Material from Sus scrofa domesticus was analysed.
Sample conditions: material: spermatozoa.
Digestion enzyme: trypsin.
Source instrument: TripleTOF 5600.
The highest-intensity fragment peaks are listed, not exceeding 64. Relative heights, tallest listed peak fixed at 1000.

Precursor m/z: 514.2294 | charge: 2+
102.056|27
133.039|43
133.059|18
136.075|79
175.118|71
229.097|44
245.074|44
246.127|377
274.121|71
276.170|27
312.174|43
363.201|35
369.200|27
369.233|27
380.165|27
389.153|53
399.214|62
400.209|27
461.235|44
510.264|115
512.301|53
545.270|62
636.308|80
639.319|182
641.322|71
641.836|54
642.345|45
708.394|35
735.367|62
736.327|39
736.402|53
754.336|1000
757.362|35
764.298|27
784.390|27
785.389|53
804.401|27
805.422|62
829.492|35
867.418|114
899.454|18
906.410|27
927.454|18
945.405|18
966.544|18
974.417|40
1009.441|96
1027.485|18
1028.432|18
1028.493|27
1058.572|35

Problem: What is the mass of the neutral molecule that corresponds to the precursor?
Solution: 1026.444 Da; that is (m/z − 1.00728) times 2.

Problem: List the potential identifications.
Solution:
1. C(cam)IDEFSTR [99%]

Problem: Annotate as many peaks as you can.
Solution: y6 at 754.336, a2 at 246.127, y5 at 639.319, y4 at 510.264, y7 at 867.418, y1 at 175.118, b2 at 274.121, b3 at 389.153, y6-H2O at 736.327, y3 at 363.201, immonium E at 102.056, y2 at 276.170

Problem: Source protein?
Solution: Outer dense fiber protein 1 (ODF1, Q29077), residues 27 to 34.

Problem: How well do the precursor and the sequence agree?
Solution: Since the calculated m/z is 514.2293, the error works out to +0.2 ppm.

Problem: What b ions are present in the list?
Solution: b2 and b3.